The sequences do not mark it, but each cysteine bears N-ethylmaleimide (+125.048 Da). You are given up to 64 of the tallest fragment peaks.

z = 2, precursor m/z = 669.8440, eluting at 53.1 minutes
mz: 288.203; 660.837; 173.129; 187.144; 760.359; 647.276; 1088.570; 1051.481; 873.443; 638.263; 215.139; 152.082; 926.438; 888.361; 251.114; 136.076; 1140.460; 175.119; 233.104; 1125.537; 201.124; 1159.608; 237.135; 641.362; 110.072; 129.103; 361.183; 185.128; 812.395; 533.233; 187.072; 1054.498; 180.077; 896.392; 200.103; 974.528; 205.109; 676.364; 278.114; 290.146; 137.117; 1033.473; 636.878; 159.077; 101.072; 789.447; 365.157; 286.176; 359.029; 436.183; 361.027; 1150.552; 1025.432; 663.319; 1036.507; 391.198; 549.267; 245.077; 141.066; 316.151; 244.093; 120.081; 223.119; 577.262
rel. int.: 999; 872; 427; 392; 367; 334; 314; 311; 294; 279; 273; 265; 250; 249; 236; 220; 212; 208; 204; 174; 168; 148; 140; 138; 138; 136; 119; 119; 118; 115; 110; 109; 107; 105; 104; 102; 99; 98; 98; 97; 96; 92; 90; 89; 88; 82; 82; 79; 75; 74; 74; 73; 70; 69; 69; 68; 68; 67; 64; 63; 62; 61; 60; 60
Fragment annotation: 175.119 -> y1 +R | 288.203 -> y2 +L | 676.364 -> y6 | 789.447 -> y7 +I | 974.528 -> y9 +GQ | 1088.570 -> y10 +N | 1159.608 -> y11 +A | 180.077 -> b1 +(ac)-H | 251.114 -> b2 +A | 365.157 -> b3 +N | 663.319 -> b6 +GQI | 1051.481 -> b10 | 233.104 -> b2-H2O | 1033.473 -> b10-H2O | 152.082 -> a1 | 223.119 -> a2 | 660.837 -> precursor-H2O^2 | 101.072 -> imm. Q | 110.072 -> imm. H
Assignment: (ac)-HANGQITTADLR - 85% or other - 15%
Elemental formula: C55H91N19O20
Monoisotopic mass: 1337.6688 Da
Precursor error: +3.5 ppm
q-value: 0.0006
Protein: Succinate dehydrogenase [ubiquinone] flavoprotein subunit, mitochondrial (SdhA, Q94523)
Position in protein: 499-510
Observed mass: 1337.673 Da

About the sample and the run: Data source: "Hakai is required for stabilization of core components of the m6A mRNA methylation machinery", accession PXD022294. The sample was sourced from Drosophila melanogaster. Proteolysis: trypsin. The mass spectrometer used was Q Exactive Plus, with HCD as the fragmentation method.